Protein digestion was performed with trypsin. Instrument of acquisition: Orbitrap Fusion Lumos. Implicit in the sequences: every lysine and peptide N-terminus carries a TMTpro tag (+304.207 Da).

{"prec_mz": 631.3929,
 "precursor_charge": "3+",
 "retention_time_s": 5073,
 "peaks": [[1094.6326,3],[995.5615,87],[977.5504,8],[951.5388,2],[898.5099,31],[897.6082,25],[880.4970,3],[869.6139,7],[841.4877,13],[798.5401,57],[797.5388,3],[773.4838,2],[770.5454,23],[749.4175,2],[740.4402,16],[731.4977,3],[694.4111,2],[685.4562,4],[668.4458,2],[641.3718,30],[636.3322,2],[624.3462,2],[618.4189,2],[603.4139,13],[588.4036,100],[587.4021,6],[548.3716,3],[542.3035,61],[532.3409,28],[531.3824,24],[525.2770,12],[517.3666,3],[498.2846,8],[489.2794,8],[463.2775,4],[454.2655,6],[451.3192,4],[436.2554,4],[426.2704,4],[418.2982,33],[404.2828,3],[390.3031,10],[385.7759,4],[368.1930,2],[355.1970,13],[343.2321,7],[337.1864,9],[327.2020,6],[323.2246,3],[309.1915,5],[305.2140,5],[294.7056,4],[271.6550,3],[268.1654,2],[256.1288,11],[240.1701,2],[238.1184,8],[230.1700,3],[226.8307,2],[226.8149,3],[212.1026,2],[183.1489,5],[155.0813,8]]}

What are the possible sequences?
1. LLGPIVPGTVVPNGVR: secure, 99%

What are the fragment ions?
y5 (542.3035), y5^2 (271.6550), y6 (641.3718), y7 (740.4402), y8 (841.4877), y9 (898.5099), y10 (995.5615), y10^2 (498.2846), y11 (1094.6326), b1 (418.2982), b2 (531.3824), b3 (588.4036), b4 (685.4562), b5 (798.5401), b6 (897.6082), y5-17 (525.2770), y6-17 (624.3462), y9-18 (880.4970), y10-18 (977.5504), y10-18^2 (489.2794), a1 (390.3031), a5 (770.5454), a6 (869.6139), internal GP (155.0813), internal PN (212.1026), internal PGT-18 (238.1184), internal PGT (256.1288), internal LGP (268.1654), internal VPGT (355.1970), internal VPNG (368.1930), internal PGTVV (454.2655), tag ion (305.2140)

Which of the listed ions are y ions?
y5, y6, y7, y8, y9, y10 and y11.

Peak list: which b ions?
b1, b2, b3, b4, b5 and b6.